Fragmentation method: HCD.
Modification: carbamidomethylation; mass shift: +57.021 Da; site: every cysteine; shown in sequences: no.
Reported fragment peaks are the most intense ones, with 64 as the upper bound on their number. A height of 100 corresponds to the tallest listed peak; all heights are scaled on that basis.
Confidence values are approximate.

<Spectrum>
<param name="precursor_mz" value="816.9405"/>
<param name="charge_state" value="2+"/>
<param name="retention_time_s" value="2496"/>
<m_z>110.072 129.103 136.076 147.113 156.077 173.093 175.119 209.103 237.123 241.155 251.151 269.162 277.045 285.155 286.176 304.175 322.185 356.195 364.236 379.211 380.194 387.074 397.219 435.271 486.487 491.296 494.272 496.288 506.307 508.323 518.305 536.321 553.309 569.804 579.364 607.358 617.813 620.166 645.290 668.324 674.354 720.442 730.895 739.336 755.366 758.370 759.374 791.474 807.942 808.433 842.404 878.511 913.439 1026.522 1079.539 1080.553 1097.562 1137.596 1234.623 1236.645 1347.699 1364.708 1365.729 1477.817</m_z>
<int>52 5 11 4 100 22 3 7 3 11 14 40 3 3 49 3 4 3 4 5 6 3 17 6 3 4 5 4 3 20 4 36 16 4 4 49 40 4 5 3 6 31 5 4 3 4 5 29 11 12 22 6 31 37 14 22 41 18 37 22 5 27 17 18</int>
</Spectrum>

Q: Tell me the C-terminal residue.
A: Residue: histidine (H).

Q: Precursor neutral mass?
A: With 1.00728 as the proton mass, (m/z − 1.00728) × 2 = 1631.866 Da.

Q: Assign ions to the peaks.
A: 156.077 y_1, 269.162 y_2, 397.219 y_3, 496.288 y_4, 553.309 y_5, 755.366 y_7, 842.404 y_8, 913.439 y_9, 1026.522 y_10, 1097.562 y_11, 1234.623 y_12, 617.813 y_12^2, 1347.699 y_13, 674.354 y_13^2, 730.895 y_14^2, 173.093 b_2, 286.176 b_3, 536.321 b_5, 607.358 b_6, 720.442 b_7, 791.474 b_8, 878.511 b_9, 1080.553 b_11, 1137.596 b_12, 1236.645 b_13, 1364.708 b_14, 1477.817 b_15, 251.151 y_2-18, 379.211 y_3-18, 380.194 y_3-17, 1079.539 y_11-18, 518.305 b_5-18, 508.323 a_5, 579.364 a_6, 807.942 parent-18^2, 808.433 parent-17^2, 209.103 int. HA, 285.155 int. GVQ, 364.236 int. LLH, 435.271 int. ALLH, 110.072 immonium H

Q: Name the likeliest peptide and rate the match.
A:
#1 TALLHALASSDGVQIH - 99%

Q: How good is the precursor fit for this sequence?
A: The calculated m/z equals 816.9388; accordingly, the error equals +2.0 ppm.

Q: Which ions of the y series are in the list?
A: y1, y2, y3, y4, y5, y7, y8, y9, y10, y11, y12, y13 and y14.

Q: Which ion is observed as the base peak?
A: Assignment for m/z 156.077: y_1, i.e. the last residue (H), charge 1+.